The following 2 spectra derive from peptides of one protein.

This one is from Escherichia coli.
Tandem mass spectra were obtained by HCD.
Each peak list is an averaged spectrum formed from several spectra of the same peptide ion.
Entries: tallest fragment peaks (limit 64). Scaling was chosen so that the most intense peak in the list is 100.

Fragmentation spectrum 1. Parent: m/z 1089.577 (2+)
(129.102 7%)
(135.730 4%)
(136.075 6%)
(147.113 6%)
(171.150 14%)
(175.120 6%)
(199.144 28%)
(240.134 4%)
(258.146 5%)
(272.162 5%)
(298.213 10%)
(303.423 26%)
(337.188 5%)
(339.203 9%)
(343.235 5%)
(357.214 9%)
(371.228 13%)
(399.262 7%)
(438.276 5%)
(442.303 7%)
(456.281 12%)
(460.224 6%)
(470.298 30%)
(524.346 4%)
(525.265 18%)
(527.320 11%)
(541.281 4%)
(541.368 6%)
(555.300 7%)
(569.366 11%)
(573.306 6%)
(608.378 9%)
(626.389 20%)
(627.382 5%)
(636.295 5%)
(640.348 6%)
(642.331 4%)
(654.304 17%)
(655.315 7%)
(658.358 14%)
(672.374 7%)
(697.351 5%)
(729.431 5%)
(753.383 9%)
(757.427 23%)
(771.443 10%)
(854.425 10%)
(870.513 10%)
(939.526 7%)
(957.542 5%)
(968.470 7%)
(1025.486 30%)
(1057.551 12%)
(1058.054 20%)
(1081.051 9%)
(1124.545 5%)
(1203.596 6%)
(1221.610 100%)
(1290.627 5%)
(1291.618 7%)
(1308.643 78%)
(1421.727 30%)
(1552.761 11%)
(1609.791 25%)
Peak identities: 1221.610 (y11), 1308.643 (y12), 1025.486 (y9), 1421.727 (y13), 199.144 (b2), 1609.791 (y15), 757.427 (b8), 626.389 (b7), 525.265 (y4), 654.304 (y5), 171.150 (a2), 371.228 (internal-VTGL), 456.281 (b5), 569.366 (b6), 1552.761 (y14), 298.213 (b3), 870.513 (b9), 854.425 (y7), 608.378 (b7-H2O), 753.383 (y6), 357.214 (internal-VVTG), 399.262 (b4), 1291.618 (y12-NH3), 968.470 (y8), 939.526 (b10-H2O), 129.102 (y1-H2O), 655.315 (y5 isotope), 1203.596 (y11-H2O), 541.368 (a6), 147.113 (y1), 258.146 (internal-VTG), 337.188 (y2), 957.542 (b10), 1290.627 (y12-H2O), 272.162 (internal-TGL), 438.276 (b5-H2O), 627.382 (b7 isotope), 729.431 (a8), 636.295 (y5-H2O), 240.134 (internal-VTG-H2O)
Interpretation: VVVTGLGMLSPVGNTVESTW(kyn)K (99%)

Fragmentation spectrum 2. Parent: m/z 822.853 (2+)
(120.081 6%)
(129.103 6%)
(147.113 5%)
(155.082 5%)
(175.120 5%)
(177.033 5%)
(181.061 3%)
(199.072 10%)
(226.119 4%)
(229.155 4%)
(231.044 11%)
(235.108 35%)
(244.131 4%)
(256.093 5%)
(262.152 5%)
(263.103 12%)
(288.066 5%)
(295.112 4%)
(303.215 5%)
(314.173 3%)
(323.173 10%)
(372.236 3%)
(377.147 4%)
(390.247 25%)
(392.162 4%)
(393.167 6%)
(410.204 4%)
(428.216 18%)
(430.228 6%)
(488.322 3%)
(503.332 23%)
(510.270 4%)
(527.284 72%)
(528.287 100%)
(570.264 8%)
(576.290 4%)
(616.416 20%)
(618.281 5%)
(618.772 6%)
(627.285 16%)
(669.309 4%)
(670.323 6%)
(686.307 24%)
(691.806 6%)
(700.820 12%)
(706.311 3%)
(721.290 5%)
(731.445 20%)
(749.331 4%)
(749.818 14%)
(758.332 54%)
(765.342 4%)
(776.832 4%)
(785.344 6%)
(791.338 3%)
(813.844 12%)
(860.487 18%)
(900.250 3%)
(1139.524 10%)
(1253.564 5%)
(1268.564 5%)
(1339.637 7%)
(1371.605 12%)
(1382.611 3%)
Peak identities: 235.108 (a2), 390.247 (y3), 503.332 (y4), 616.416 (y5), 731.445 (y6), 860.487 (y7), 263.103 (b2), 813.844 (precursor-H2O^2), 120.081 (imm(F)), 129.103 (y1-H2O), 691.806 (y9^2), 303.215 (y2), 1268.564 (y8), 147.113 (y1), 765.342 (y10^2), 377.147 (b3), 1382.611 (y9), 372.236 (y3-H2O)
Interpretation: DFNC(gsh)EDIISRK (99%)

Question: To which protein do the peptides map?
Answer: 3-oxoacyl-[acyl-carrier-protein] synthase 2 (fabF, P0AAI5).

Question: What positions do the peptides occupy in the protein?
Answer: VVVTGLGMLSPVGNTVESTWK (6-26), DFNCEDIISRK (56-66).

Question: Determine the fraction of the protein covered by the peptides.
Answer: The protein has 413 residues and they cover 32 of them (8%).